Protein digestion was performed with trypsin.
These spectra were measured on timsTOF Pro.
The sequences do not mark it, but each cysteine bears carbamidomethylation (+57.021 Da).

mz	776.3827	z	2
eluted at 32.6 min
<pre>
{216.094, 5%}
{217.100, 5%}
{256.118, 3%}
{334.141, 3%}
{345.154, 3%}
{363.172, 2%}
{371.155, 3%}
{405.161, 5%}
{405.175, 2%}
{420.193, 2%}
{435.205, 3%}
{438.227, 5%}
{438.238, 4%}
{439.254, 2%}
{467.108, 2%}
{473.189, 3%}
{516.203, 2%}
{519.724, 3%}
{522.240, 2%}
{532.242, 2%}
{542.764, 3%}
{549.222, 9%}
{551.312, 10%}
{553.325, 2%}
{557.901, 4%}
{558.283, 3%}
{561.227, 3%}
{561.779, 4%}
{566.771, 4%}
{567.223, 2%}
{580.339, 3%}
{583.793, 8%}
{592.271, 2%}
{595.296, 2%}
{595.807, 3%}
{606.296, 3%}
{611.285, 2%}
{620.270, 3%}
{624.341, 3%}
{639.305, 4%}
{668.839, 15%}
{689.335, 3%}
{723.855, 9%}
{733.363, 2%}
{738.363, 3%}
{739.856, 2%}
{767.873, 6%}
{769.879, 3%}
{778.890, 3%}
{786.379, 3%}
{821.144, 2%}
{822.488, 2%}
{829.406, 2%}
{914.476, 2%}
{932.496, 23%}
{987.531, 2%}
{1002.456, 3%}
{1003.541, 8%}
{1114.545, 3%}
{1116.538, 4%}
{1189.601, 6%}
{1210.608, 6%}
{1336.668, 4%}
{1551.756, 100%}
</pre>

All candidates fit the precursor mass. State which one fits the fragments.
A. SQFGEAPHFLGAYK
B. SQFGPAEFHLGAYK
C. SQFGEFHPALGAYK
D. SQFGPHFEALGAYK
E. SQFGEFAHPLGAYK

A, namely SQFGEAPHFLGAYK. Matched b and y ions by option: 14 for A, 10 for B, 12 for C, 10 for D and 12 for E.

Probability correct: 0.99
Matched peaks:
| m/z | ion |
|---|---|
| 216.094 | b(2) |
| 334.141 | int(FGE) |
| 345.154 | b(3)-H2O |
| 363.172 | b(3) |
| 405.175 | int(FGEA) |
| 420.193 | b(4) |
| 438.238 | y(4) |
| 549.222 | b(5) |
| 551.312 | y(5) |
| 558.283 | y(10)-NH3++ |
| 592.271 | a(6) |
| 595.296 | y(11)++ |
| 620.270 | b(6) |
| 668.839 | y(12)++ |
| 723.855 | y(13)-H2O++ |
| 767.873 | prec-NH3++ |
| 932.496 | y(8) |
| 1003.541 | y(9) |
| 1114.545 | b(10) |
| 1189.601 | y(11) |
| 1336.668 | y(12) |
| 1551.756 | prec |